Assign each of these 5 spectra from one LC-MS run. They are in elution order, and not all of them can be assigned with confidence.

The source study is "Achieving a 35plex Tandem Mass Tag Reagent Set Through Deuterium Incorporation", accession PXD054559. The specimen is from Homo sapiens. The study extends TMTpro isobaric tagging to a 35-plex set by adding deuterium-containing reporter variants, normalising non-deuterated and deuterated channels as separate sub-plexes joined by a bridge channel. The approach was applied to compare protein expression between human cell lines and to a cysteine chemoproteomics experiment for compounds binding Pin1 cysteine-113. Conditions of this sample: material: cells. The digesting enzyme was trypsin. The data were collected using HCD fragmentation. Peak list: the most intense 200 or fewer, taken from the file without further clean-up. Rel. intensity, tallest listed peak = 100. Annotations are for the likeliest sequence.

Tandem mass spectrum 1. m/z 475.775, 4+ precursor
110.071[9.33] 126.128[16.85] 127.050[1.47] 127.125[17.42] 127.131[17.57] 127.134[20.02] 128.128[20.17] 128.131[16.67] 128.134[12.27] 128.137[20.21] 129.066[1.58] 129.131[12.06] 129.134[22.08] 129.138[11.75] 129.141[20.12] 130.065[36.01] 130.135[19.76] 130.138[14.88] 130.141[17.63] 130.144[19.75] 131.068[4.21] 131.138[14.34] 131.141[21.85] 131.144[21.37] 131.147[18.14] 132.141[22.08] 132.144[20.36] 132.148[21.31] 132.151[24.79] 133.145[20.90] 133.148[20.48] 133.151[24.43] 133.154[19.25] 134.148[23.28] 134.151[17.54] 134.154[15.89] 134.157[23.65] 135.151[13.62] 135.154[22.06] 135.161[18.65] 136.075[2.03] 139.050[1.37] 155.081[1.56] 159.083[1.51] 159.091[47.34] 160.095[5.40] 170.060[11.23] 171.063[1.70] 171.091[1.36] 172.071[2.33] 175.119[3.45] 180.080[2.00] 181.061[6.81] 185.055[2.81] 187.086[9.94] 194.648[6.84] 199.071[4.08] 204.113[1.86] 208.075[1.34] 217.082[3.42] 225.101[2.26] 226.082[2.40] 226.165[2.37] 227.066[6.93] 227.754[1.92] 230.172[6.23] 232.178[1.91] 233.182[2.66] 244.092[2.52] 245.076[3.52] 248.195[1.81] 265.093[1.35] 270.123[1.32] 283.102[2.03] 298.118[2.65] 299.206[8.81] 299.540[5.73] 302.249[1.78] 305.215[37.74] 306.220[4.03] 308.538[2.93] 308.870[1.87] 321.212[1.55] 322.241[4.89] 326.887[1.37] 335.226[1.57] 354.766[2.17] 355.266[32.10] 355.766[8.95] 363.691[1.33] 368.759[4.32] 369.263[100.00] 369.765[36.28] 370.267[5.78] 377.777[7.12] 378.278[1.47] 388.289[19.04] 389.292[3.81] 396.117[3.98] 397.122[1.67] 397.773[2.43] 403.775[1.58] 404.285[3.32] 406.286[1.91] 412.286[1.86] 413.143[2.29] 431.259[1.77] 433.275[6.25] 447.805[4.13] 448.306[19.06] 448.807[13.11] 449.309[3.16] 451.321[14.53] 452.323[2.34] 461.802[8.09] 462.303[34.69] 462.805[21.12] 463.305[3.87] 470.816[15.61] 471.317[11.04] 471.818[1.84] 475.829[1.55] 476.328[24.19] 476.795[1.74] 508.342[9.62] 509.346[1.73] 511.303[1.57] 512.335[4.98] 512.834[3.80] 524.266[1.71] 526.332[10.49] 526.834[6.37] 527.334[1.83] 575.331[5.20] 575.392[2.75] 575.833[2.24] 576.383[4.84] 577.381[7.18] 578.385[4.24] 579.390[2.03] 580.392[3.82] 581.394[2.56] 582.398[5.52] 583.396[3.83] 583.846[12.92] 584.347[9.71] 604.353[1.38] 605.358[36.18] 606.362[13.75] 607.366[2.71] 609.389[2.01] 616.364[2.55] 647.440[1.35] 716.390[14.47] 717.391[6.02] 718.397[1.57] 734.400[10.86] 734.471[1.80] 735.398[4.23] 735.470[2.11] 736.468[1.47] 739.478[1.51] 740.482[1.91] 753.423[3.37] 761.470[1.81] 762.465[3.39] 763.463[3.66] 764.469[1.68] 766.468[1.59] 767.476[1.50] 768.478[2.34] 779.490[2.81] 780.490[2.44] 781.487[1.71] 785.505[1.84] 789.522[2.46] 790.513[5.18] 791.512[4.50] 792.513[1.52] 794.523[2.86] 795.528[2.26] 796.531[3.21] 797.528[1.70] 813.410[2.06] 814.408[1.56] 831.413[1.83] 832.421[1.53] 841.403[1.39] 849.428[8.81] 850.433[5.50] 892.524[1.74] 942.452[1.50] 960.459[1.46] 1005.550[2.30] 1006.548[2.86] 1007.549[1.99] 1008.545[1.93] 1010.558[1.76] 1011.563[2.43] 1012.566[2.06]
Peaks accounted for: 451.321: y1 +K(tmtpro); 226.165: y1(2+); 508.342: y2 +G; 605.358: y3 +D(-h2o); 734.400: y4 +E; 849.428: y5 +D; 369.263: b1(2+) +(tmtpro)-K(tmtpro); 462.303: b2(2+) +W; 526.332: b3(2+) +Q; 583.846: b4(2+) +D; 716.390: y4-H2O; 831.413: y5-H2O; 960.459: y6-NH3; 575.331: b4-NH3(2+); 199.071: ED(-h2o)-CO internal; 217.082: DE-CO internal; 227.066: ED(-h2o) internal; 244.092: QD internal; 245.076: DE internal; 159.091: immonium W; 305.215: whole tag; 126.128: reporter; 127.125: reporter; 127.131: reporter; 127.134: reporter; 128.128: reporter; 128.131: reporter; 128.134: reporter; 128.137: reporter; 129.131: reporter; 129.134: reporter; 129.138: reporter; 129.141: reporter; 130.135: reporter; 130.138: reporter; 130.141: reporter; 130.144: reporter; 131.138: reporter; 131.141: reporter; 131.144: reporter; 131.147: reporter; 132.141: reporter; 132.144: reporter; 132.148: reporter; 132.151: reporter; 133.145: reporter; 133.148: reporter; 133.151: reporter; 133.154: reporter; 134.148: reporter; 134.151: reporter; 134.154: reporter; 134.157: reporter; 135.151: reporter; 135.154: reporter; 135.161: reporter; 160.095: immonium W 13C; 306.220: whole tag 13C; 369.765: b1(2+) 13C; 370.267: b1(2+) 13C2; 452.323: y1 13C; 462.805: b2(2+) 13C; 463.305: b2(2+) 13C2; 509.346: y2 13C; 526.834: b3(2+) 13C; 527.334: b3(2+) 13C2; 575.833: b4-NH3(2+) 13C; 584.347: b4(2+) 13C; 606.362: y3 13C; 607.366: y3 13C2; 717.391: y4-H2O 13C; 718.397: y4-H2O 13C2; 735.398: y4 13C; 832.421: y5-H2O 13C; 850.433: y5 13C
Top candidate: (tmtpro)-K(tmtpro)WQDED(-h2o)GK(tmtpro) 0.85
Protein: Large ribosomal subunit protein uL3 (RPL3, P39023) | Location: 136-143 | Neutral mass: 1899.071 Da

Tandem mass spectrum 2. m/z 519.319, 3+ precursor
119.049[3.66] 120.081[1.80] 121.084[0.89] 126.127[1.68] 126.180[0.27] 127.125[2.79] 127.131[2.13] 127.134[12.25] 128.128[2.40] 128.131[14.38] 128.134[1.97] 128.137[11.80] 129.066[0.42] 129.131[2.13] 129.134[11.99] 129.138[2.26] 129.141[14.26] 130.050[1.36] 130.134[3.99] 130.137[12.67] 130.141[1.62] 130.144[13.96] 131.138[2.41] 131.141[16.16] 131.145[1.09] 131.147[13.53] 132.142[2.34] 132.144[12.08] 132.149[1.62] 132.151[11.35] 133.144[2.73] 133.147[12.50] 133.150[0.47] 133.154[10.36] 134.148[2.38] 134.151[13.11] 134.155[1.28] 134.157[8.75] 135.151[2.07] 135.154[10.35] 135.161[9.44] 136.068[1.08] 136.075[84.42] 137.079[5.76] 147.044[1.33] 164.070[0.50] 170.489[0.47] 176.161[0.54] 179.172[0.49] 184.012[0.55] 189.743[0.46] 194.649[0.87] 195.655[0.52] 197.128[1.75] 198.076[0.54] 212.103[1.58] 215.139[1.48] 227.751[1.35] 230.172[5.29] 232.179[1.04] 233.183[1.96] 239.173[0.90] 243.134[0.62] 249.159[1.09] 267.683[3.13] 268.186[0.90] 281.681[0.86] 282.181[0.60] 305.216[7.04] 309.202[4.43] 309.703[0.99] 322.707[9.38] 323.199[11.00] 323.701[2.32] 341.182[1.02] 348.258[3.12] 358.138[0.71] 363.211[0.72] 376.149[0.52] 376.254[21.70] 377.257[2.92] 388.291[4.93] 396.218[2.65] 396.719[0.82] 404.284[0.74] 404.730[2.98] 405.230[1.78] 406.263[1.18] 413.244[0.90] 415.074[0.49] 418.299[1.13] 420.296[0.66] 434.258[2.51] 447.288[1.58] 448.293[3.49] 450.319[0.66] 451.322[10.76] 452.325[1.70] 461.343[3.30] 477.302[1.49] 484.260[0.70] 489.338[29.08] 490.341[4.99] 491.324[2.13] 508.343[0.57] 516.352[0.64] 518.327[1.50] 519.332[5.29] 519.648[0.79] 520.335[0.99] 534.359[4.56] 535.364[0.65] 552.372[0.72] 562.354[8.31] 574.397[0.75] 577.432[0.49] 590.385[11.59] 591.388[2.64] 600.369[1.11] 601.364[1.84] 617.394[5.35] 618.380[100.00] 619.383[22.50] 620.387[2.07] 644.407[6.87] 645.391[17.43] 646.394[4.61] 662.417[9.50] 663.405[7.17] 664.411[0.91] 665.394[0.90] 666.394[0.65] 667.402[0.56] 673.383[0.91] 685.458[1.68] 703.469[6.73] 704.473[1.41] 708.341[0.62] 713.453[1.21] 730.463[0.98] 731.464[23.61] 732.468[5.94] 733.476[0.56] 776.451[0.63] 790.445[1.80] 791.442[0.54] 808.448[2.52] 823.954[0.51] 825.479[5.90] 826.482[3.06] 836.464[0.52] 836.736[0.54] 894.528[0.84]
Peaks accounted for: 451.322: y1 +K(tmtpro); 534.359: y2 +T(-h2o); 267.683: y2(2+); 662.417: y3 +Q; 825.479: y4 +Y; 413.244: y4(2+); 376.254: b1 +(tmtpro)-A; 489.338: b2 +L; 618.380: b3 +E; 731.464: b4 +I; 894.528: b5 +Y; 516.352: y2-H2O; 644.407: y3-H2O; 645.391: y3-NH3; 322.707: y3-H2O(2+); 323.199: y3-NH3(2+); 808.448: y4-NH3; 404.730: y4-NH3(2+); 600.369: b3-H2O; 713.453: b4-H2O; 348.258: a1; 461.343: a2; 590.385: a3; 703.469: a4; 212.103: QT(-h2o) internal; 215.139: LE-CO internal; 243.134: LE internal; 136.075: immonium Y; 305.216: whole tag; 126.127: reporter; 127.125: reporter; 127.131: reporter; 127.134: reporter; 128.128: reporter; 128.131: reporter; 128.134: reporter; 128.137: reporter; 129.131: reporter; 129.134: reporter; 129.138: reporter; 129.141: reporter; 130.134: reporter; 130.137: reporter; 130.141: reporter; 130.144: reporter; 131.138: reporter; 131.141: reporter; 131.145: reporter; 131.147: reporter; 132.142: reporter; 132.144: reporter; 132.149: reporter; 132.151: reporter; 133.144: reporter; 133.147: reporter; 133.150: reporter; 133.154: reporter; 134.148: reporter; 134.151: reporter; 134.155: reporter; 134.157: reporter; 135.151: reporter; 135.154: reporter; 135.161: reporter; 137.079: immonium Y 13C; 268.186: y2(2+) 13C; 323.701: y3-NH3(2+) 13C; 377.257: b1 13C; 405.230: y4-NH3(2+) 13C; 452.325: y1 13C; 490.341: b2 13C; 535.364: y2 13C; 591.388: a3 13C; 619.383: b3 13C; 620.387: b3 13C2; 646.394: y3-NH3 13C; 704.473: a4 13C; 732.468: b4 13C; 733.476: b4 13C2; 826.482: y4 13C
Top candidate: (tmtpro)-ALEIYQT(-h2o)K(tmtpro) 0.90
Protein: Kinesin light chain 1 (KLC1, Q07866) | Location: 365-372 | Neutral mass: 1554.935 Da

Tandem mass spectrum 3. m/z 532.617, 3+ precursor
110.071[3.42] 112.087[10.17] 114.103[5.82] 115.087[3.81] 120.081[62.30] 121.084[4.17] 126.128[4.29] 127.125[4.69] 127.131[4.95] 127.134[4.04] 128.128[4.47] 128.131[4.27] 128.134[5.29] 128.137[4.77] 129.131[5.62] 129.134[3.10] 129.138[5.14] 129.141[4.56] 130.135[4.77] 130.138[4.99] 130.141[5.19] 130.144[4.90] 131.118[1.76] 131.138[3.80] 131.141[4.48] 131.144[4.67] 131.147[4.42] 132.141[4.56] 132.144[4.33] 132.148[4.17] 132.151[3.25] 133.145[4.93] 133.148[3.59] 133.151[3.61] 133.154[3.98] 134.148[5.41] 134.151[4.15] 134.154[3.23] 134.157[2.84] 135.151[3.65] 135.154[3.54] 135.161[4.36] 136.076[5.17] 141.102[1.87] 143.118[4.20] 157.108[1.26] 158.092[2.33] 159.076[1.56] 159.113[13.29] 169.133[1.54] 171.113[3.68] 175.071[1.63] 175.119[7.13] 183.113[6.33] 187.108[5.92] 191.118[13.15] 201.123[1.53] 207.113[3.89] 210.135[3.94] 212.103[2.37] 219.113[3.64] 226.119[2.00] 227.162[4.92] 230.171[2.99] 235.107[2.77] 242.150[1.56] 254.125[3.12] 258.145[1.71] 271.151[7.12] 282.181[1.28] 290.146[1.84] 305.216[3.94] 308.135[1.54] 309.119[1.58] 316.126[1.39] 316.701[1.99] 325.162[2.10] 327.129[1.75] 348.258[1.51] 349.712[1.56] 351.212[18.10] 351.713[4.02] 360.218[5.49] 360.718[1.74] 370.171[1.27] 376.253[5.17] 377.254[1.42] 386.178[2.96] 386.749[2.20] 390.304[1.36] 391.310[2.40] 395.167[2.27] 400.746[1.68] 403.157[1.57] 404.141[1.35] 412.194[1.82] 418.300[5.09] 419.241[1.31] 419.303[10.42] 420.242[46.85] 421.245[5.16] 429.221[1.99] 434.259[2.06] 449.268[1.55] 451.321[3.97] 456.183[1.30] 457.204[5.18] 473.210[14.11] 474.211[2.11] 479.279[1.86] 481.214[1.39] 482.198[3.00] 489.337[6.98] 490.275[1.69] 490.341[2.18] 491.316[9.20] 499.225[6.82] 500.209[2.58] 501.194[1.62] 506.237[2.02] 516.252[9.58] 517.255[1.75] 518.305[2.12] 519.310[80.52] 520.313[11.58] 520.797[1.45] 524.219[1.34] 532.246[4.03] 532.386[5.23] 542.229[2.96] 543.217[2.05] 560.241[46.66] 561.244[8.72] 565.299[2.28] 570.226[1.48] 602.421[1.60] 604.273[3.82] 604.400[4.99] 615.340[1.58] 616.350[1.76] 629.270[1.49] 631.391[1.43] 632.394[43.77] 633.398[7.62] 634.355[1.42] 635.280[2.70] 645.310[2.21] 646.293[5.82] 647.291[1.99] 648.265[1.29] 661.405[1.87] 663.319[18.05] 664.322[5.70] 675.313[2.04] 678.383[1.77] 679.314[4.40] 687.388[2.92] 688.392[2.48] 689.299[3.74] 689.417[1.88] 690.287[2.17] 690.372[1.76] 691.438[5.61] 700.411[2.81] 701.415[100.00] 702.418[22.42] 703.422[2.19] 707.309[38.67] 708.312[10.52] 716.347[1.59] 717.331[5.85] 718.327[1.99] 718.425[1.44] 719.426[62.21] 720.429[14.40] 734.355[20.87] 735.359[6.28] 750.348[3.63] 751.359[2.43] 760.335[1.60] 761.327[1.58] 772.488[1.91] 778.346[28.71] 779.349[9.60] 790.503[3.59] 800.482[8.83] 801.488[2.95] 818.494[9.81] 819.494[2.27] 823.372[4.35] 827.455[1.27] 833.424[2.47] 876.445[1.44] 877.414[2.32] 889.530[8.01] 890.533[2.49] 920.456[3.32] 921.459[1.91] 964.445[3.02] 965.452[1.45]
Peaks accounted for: 175.119: y1 +R; 386.178: y3 +D(-h2o)N; 473.210: y4 +S; 560.241: y5 +S; 707.309: y6 +F; 778.346: y7 +A; 877.414: y8 +V; 964.445: y9 +S; 420.242: b1 +(tmtpro)-D; 519.310: b2 +V; 632.394: b3 +L; 719.426: b4 +S; 818.494: b5 +V; 889.530: b6 +A; 157.108: y1-H2O; 158.092: y1-NH3; 271.151: y2-H2O; 456.183: y4-NH3; 542.229: y5-H2O; 543.217: y5-NH3; 689.299: y6-H2O; 690.287: y6-NH3; 760.335: y7-H2O; 761.327: y7-NH3; 701.415: b4-H2O; 800.482: b5-H2O; 491.316: a2; 604.400: a3; 790.503: a5; 143.118: VA-CO internal; 159.113: SV-CO internal; 171.113: VA internal; 175.071: SS internal; 183.113: LS-H2O internal; 187.108: SV internal; 191.118: AF-CO internal; 201.123: LS internal; 207.113: FS-CO internal; 219.113: AF internal; 235.107: FS internal; 258.145: SVA internal; 112.087: immonium R-NH3; 120.081: immonium F; 305.216: whole tag; 126.128: reporter; 127.125: reporter; 127.131: reporter; 127.134: reporter; 128.128: reporter; 128.131: reporter; 128.134: reporter; 128.137: reporter; 129.131: reporter; 129.134: reporter; 129.138: reporter; 129.141: reporter; 130.135: reporter; 130.138: reporter; 130.141: reporter; 130.144: reporter; 131.138: reporter; 131.141: reporter; 131.144: reporter; 131.147: reporter; 132.141: reporter; 132.144: reporter; 132.148: reporter; 132.151: reporter; 133.145: reporter; 133.148: reporter; 133.151: reporter; 133.154: reporter; 134.148: reporter; 134.151: reporter; 134.154: reporter; 134.157: reporter; 135.151: reporter; 135.154: reporter; 135.161: reporter; 121.084: immonium F 13C; 421.245: b1 13C; 474.211: y4 13C; 520.313: b2 13C; 561.244: y5 13C; 633.398: b3 13C; 702.418: b4-H2O 13C; 703.422: b4-H2O 13C2; 708.312: y6 13C; 720.429: b4 13C; 779.349: y7 13C; 801.488: b5-H2O 13C; 819.494: b5 13C; 890.533: b6 13C; 965.452: y9 13C
Top candidate: (tmtpro)-DVLSVAFSSD(-h2o)NR 0.30; else (tmtpro)-DVLSVAFSS(-h2o)DNR 0.15
Neutral mass: 1594.829 Da

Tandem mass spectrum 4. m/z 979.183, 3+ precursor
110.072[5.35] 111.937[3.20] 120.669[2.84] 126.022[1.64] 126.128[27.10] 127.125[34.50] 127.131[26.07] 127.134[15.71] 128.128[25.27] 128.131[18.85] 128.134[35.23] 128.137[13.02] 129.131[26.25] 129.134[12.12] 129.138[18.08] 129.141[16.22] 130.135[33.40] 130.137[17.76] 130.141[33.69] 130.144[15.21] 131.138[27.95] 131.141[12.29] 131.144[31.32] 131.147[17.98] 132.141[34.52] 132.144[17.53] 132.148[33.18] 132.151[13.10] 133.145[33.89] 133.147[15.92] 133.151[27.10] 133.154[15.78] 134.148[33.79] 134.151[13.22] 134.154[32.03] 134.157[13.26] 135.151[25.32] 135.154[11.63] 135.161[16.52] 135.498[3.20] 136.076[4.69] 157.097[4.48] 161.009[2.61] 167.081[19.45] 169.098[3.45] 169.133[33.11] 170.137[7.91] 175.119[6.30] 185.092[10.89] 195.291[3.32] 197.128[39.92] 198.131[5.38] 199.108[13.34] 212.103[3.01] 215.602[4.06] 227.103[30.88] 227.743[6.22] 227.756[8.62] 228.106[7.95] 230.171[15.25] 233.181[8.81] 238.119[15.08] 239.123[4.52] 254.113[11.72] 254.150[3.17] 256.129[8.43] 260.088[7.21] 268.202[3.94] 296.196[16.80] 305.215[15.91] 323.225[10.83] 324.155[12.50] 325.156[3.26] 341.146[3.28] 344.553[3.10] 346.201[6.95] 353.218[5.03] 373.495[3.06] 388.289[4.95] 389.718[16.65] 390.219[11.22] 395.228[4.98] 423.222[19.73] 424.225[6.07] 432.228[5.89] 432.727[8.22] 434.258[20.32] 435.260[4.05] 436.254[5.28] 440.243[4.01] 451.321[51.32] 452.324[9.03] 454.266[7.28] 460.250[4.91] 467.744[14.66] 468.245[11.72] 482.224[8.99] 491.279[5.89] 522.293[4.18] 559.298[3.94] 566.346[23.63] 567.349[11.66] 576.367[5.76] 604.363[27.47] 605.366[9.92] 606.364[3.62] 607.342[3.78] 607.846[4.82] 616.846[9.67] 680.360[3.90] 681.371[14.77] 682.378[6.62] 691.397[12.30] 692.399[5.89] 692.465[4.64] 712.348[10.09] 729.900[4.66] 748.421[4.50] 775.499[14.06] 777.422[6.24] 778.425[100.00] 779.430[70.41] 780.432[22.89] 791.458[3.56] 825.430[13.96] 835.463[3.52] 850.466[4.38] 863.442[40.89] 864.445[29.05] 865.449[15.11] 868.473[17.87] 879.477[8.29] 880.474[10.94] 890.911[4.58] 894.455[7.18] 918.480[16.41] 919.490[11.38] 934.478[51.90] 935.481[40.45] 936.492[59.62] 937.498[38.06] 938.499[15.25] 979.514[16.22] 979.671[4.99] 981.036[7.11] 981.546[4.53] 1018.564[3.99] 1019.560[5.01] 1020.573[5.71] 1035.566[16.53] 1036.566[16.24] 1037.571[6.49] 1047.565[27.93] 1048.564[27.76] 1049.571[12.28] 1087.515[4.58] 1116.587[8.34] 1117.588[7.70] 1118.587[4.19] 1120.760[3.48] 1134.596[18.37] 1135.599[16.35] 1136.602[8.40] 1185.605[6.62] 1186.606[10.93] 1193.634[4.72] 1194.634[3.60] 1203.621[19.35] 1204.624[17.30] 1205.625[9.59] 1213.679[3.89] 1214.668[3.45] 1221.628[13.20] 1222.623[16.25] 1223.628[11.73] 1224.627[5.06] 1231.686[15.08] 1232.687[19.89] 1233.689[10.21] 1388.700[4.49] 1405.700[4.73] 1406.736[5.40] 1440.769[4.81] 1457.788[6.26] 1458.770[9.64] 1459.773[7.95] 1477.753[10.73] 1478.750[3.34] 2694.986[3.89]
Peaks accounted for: 451.321: y1 +K(tmtpro); 566.346: y2 +D; 681.371: y3 +D; 778.425: y4 +P; 389.718: y4(2+); 879.477: y5 +T; 440.243: y5(2+); 936.492: y6 +G; 1035.566: y7 +V; 1231.686: y9 +PV; 1457.788: y11 +PE; 434.258: b1 +(tmtpro)-E; 491.279: b2 +G; 604.363: b3 +L; 691.397: b4 +S; 748.421: b5 +G; 863.442: b6 +D; 934.478: b7 +A; 1047.565: b8 +L; 1134.596: b9 +S; 1221.628: b10 +S; 1405.700: b12 +PS; 918.480: y6-H2O; 1213.679: y9-H2O; 607.342: y9-H2O(2+); 1440.769: y11-NH3; 1116.587: b9-H2O; 1203.621: b10-H2O; 576.367: a3; 1193.634: a10; 157.097: VG internal; 167.081: SP-H2O internal; 169.098: AP internal; 169.133: PV-CO internal; 185.092: SP internal; 197.128: PV internal; 199.108: TP internal; 227.103: PE internal; 238.119: PSA-H2O internal; 256.129: PSA internal; 260.088: SGD internal; 296.196: PVV internal; 324.155: PEP internal; 353.218: PVVG internal; 423.222: PEPV internal; 454.266: PVVGT internal; 482.224: PSAPE internal; 522.293: PEPVV internal; 305.215: whole tag; 126.128: reporter; 127.125: reporter; 127.131: reporter; 127.134: reporter; 128.128: reporter; 128.131: reporter; 128.134: reporter; 128.137: reporter; 129.131: reporter; 129.134: reporter; 129.138: reporter; 129.141: reporter; 130.135: reporter; 130.137: reporter; 130.141: reporter; 130.144: reporter; 131.138: reporter; 131.141: reporter; 131.144: reporter; 131.147: reporter; 132.141: reporter; 132.144: reporter; 132.148: reporter; 132.151: reporter; 133.145: reporter; 133.147: reporter; 133.151: reporter; 133.154: reporter; 134.148: reporter; 134.151: reporter; 134.154: reporter; 134.157: reporter; 135.151: reporter; 135.154: reporter; 135.161: reporter; 170.137: PV-CO internal 13C; 198.131: PV internal 13C; 228.106: PE internal 13C; 239.123: PSA-H2O internal 13C; 325.156: PEP internal 13C; 390.219: y4(2+) 13C; 424.225: PEPV internal 13C; 435.260: b1 13C; 452.324: y1 13C; 567.349: y2 13C; 605.366: b3 13C; 606.364: b3 13C2; 607.846: y9-H2O(2+) 13C; 682.378: y3 13C; 692.399: b4 13C; 779.430: y4 13C; 780.432: y4 13C2; 864.445: b6 13C; 865.449: b6 13C2; 880.474: y5 13C; 919.490: y6-H2O 13C; 935.481: b7 13C; 937.498: y6 13C; 938.499: y6 13C2; 1036.566: y7 13C; 1037.571: y7 13C2; 1048.564: b8 13C; 1049.571: b8 13C2; 1117.588: b9-H2O 13C; 1118.587: b9-H2O 13C2; 1135.599: b9 13C; 1136.602: b9 13C2; 1194.634: a10 13C; 1204.624: b10-H2O 13C; 1205.625: b10-H2O 13C2; 1222.623: b10 13C; 1223.628: b10 13C2; 1224.627: b10 13C3; 1232.687: y9 13C; 1233.689: y9 13C2
Top candidate: (tmtpro)-EGLSGDALSSPSAPEPVVGTPDDK(tmtpro) selected as M+2 0.99
Protein: SEC14-like protein 1 (SEC14L1, Q92503) | Location: 215-238 | Neutral mass: 2934.527 Da (M+2 peak)

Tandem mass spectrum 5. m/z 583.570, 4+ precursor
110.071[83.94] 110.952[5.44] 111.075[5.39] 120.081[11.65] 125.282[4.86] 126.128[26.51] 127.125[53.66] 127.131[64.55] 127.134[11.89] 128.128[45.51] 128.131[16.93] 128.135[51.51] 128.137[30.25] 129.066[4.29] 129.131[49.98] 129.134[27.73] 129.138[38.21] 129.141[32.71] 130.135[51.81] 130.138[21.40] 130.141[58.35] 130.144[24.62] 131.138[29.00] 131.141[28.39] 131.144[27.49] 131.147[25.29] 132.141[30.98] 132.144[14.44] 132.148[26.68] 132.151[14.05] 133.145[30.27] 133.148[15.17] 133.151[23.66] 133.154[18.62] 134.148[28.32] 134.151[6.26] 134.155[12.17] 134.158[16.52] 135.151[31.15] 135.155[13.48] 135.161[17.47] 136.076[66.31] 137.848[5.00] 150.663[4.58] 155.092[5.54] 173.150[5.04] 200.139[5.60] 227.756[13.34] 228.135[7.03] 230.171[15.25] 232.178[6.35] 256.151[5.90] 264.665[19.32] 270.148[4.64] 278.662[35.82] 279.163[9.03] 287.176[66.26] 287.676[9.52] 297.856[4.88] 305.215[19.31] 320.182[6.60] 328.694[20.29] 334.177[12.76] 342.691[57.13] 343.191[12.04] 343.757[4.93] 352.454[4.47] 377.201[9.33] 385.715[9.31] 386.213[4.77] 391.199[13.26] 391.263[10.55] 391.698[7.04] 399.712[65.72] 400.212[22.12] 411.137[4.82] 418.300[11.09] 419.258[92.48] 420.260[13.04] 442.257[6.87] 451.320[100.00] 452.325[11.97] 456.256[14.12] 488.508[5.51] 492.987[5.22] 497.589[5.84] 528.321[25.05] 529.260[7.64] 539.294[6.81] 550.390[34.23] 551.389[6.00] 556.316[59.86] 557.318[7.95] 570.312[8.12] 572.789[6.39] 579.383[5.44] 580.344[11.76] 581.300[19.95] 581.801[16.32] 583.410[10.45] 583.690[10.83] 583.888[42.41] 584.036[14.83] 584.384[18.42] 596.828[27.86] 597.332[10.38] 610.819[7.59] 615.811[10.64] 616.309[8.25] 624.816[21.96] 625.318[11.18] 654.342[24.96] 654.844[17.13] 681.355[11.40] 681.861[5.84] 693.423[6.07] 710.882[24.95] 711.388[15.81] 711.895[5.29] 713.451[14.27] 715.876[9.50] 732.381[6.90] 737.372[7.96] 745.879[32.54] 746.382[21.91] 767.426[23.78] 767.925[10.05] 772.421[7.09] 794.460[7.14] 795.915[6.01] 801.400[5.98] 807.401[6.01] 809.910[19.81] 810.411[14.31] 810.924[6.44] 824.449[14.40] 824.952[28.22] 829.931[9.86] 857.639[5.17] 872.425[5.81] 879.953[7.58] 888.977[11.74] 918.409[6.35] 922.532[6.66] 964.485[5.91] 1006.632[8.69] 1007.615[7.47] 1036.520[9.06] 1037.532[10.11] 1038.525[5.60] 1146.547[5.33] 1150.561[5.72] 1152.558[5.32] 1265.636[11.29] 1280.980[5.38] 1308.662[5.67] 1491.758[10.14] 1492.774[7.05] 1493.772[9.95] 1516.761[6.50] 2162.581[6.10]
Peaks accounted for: 451.320: y1 +K(tmtpro); 550.390: y2 +V; 713.451: y3 +Y; 654.342: y8(2+); 710.882: y9(2+) +L; 767.426: y10(2+) +L; 824.449: y11(2+) +N; 419.258: b1 +(tmtpro)-N; 556.316: b2 +H; 278.662: b2(2+); 342.691: b3(2+) +Q; 399.712: b4(2+) +N; 456.256: b5(2+) +L; 581.300: b7(2+) +LD(na); 624.816: b8(2+) +S; 681.355: b9(2+) +L; 745.879: b10(2+) +E; 809.910: b11(2+) +Q; 539.294: b2-NH3; 270.148: b2-NH3(2+); 334.177: b3-NH3(2+); 391.199: b4-NH3(2+); 572.789: b7-NH3(2+); 615.811: b8-H2O(2+); 737.372: b10-NH3(2+); 801.400: b11-NH3(2+); 391.263: a1; 528.321: a2; 200.139: NL-CO internal; 228.135: NL internal; 110.071: immonium H; 136.076: immonium Y; 305.215: whole tag; 126.128: reporter; 127.125: reporter; 127.131: reporter; 127.134: reporter; 128.128: reporter; 128.131: reporter; 128.135: reporter; 128.137: reporter; 129.131: reporter; 129.134: reporter; 129.138: reporter; 129.141: reporter; 130.135: reporter; 130.138: reporter; 130.141: reporter; 130.144: reporter; 131.138: reporter; 131.141: reporter; 131.144: reporter; 131.147: reporter; 132.141: reporter; 132.144: reporter; 132.148: reporter; 132.151: reporter; 133.145: reporter; 133.148: reporter; 133.151: reporter; 133.154: reporter; 134.148: reporter; 134.151: reporter; 134.155: reporter; 134.158: reporter; 135.151: reporter; 135.155: reporter; 135.161: reporter; 111.075: immonium H 13C; 279.163: b2(2+) 13C; 343.191: b3(2+) 13C; 391.698: b4-NH3(2+) 13C; 400.212: b4(2+) 13C; 420.260: b1 13C; 452.325: y1 13C; 551.389: y2 13C; 557.318: b2 13C; 581.801: b7(2+) 13C; 616.309: b8-H2O(2+) 13C; 625.318: b8(2+) 13C; 654.844: y8(2+) 13C; 681.861: b9(2+) 13C; 711.388: y9(2+) 13C; 711.895: y9(2+) 13C2; 746.382: b10(2+) 13C; 767.925: y10(2+) 13C; 810.411: b11(2+) 13C; 824.952: y11(2+) 13C
Top candidate: (tmtpro)-NHQNLLDSLEQYVK(tmtpro) plus a sodium ion in place of a proton (+21.982 Da), site not determined 0.90
Protein: Ubiquitin carboxyl-terminal hydrolase 9X (USP9X, Q93008) | Location: 1746-1759 | Neutral mass: 2330.251 Da